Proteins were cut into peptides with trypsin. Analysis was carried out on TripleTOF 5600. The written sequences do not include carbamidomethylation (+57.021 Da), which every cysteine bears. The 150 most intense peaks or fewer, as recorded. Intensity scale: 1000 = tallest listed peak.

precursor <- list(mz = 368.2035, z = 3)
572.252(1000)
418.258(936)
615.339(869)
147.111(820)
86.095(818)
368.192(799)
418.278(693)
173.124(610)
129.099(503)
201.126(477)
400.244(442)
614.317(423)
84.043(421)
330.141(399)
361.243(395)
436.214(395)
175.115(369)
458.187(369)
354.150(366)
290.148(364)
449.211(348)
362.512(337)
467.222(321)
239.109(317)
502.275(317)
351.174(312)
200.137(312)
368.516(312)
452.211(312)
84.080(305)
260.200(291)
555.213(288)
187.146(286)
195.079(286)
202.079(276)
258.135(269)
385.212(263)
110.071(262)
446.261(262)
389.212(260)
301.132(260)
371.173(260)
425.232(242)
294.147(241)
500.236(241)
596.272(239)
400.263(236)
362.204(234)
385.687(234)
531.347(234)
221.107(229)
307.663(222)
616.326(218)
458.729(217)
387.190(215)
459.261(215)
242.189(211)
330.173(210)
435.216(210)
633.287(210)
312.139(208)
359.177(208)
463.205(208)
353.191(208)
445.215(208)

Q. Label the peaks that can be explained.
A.
y1 +K	147.11
y2 +I	260.20
y3 +T	361.24
y4 +G	418.26
y5 +L	531.35
b2 +SN	202.08
b3 +Q	330.14
b5 +QN	572.25
y4-18	400.26
y4-17^2+	201.13
b5-17	555.21
immonium Q-17	84.04
immonium K-17	84.08
immonium L/I	86.10

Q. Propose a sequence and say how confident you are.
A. SNQQNLGTIK (90%)

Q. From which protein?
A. Ribonucleoside-diphosphate reductase large subunit (RRM1, P23921), residues 415 to 424.

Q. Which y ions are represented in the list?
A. y1, y2, y3, y4 and y5.

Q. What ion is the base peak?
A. The annotation at m/z 572.252 is b5, which stands for the first 5 residues (SNQQN), charge 1+.

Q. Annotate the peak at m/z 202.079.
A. The ion b2 gives the peak at m/z 202.079; it corresponds to the first 2 residues (SN), charge 1+.